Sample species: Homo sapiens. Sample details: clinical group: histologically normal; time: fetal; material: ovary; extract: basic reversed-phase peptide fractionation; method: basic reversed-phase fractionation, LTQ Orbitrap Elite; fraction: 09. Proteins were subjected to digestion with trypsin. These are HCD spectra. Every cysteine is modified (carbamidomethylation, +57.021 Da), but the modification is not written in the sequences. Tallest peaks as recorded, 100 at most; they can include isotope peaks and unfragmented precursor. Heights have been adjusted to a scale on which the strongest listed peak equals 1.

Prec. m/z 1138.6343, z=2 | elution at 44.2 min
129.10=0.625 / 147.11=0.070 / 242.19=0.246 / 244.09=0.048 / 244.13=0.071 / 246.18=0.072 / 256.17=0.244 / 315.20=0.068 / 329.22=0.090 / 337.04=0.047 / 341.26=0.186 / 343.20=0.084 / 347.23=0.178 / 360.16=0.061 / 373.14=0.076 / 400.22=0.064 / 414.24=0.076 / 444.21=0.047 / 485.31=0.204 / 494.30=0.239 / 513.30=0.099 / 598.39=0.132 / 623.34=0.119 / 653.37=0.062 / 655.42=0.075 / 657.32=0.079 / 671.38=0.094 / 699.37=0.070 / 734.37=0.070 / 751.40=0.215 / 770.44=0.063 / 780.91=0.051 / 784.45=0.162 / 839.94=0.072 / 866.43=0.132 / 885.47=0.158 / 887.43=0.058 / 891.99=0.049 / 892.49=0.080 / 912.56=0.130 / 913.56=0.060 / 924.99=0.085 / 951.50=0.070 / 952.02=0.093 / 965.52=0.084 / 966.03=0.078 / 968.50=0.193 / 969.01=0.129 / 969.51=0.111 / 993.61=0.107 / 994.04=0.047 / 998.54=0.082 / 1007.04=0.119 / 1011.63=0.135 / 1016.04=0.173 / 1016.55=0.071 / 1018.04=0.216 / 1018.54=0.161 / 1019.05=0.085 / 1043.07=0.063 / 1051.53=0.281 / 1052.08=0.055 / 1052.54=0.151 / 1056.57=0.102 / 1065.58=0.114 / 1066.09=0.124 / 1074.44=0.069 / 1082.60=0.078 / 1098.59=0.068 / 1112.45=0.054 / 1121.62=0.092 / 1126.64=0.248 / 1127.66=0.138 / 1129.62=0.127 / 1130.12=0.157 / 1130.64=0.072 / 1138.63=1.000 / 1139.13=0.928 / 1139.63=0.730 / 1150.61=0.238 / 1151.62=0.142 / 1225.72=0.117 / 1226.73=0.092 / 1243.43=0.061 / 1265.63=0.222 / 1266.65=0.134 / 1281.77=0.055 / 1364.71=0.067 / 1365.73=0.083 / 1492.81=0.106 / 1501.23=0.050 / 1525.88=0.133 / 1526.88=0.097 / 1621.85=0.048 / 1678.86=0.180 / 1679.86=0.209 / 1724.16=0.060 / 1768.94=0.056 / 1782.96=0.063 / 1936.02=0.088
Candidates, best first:
* IKVSGLGEKVDVGKDQEFTVK (confident)
Molecular formula: C101H170N26O33
Explained intensity: 81%
Stretches of unproven order: I1-K2, G13-K14
Identified fragments: 1138.63 (prec^2), 1139.13 (prec^2+i), 1139.63 (prec^2+2i), 129.10 (y1-H2O), 1051.53 (y9), 1126.64 (b11), 242.19 (b2), 494.30 (y4), 1150.61 (y10), 1265.63 (y11), 1018.04 (y19^2), 751.40 (y6), 1679.86 (y15+i), 485.31 (b5), 968.50 (y18^2), 341.26 (b3), 1678.86 (y15), 347.23 (y3), 1016.04 (b19^2), 784.45 (b8), 1018.54 (y19^2+i), 1130.12 (prec-H2O^2+i), 1052.54 (y9+i), 1151.62 (y10+i), 1127.66 (b11+i), 1011.63 (b10), 1525.88 (b15), 598.39 (b6), 866.43 (y7), 912.56 (b9), 1129.62 (prec-H2O^2), 1066.09 (b20^2+i), 1007.04 (b19-H2O^2), 623.34 (y5), 1225.72 (b12), 1065.58 (b20^2), 993.61 (b10-H2O), 1492.81 (y13), 1056.57 (b20-H2O^2), 1526.88 (b15+i), 1226.73 (b12+i), 329.22 (y3-H2O), 1936.02 (y18), 1019.05 (y19^2+2i), 924.99 (y17^2), 965.52 (b18^2), 343.20 (internal KVD), 1365.73 (y12+i), 892.49 (b17^2+i), 966.03 (b18^2+i), 414.24 (internal GEKV), 373.14 (internal DQE), 655.42 (b7), 1130.64 (prec-H2O^2+2i), 246.18 (y2), 839.94 (y15^2), 244.13 (internal KD), 734.37 (y6-NH3), 147.11 (y1), 315.20 (internal KVS), 1364.71 (y12), 400.22 (internal DVGK), 1782.96 (b17), 913.56 (b9+i), 891.99 (b17^2), 244.09 (internal DQ), 1621.85 (y14)